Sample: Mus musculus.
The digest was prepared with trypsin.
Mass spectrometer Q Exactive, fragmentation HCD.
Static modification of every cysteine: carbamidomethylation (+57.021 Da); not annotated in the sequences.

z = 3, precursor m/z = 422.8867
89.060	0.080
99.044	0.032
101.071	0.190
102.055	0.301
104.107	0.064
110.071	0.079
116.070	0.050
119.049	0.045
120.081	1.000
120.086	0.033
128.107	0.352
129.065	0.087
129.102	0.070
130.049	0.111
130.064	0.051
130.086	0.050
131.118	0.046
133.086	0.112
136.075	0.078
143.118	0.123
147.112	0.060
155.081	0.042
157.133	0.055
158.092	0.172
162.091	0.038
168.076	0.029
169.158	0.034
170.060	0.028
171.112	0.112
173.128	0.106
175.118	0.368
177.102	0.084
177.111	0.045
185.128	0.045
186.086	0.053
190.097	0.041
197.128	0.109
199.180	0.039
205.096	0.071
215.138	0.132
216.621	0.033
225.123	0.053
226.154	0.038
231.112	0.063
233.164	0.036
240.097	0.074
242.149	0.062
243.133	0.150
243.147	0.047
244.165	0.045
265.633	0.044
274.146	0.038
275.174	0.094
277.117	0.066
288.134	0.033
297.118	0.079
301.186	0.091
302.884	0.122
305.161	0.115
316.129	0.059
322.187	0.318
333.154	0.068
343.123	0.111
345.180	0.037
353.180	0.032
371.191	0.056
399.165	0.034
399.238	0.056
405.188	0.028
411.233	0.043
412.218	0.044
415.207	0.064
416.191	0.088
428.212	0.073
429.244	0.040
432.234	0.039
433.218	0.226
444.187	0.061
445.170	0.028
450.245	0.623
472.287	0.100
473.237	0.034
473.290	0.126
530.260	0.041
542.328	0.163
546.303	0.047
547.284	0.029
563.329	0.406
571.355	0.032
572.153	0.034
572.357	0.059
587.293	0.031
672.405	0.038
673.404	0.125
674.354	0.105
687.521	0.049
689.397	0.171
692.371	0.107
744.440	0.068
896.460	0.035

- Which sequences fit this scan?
  1. LEQGFELQFR (prob. 0.99)

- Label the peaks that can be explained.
  immonium F	120.081
y3	450.245
y4	563.329
y1	175.118
y2	322.187
immonium E	102.055
y3-NH3	433.218
immonium Q	101.071
y1-NH3	158.092
b2	243.133
a2	215.138
y2-NH3	305.161
y5	692.371
y5-H2O	674.354
internal GF-CO	177.102
b4	428.212
internal GF	205.096
internal QGF	333.154
internal FE	277.117
internal LQ	242.149
b3	371.191
internal QG	186.086
b2-H2O	225.123
y4-NH3	546.303
y3-H2O	432.234
y7	896.460
b3-H2O	353.180

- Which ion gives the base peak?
  The ion observed at m/z 120.081 is immonium F. It represents the immonium ion of phenylalanine.

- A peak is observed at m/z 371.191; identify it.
  The peak at m/z 371.191 is the ion b3, which here means the first 3 residues (LEQ), charge 1+.

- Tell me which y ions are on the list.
  y1, y2, y3, y4, y5 and y7.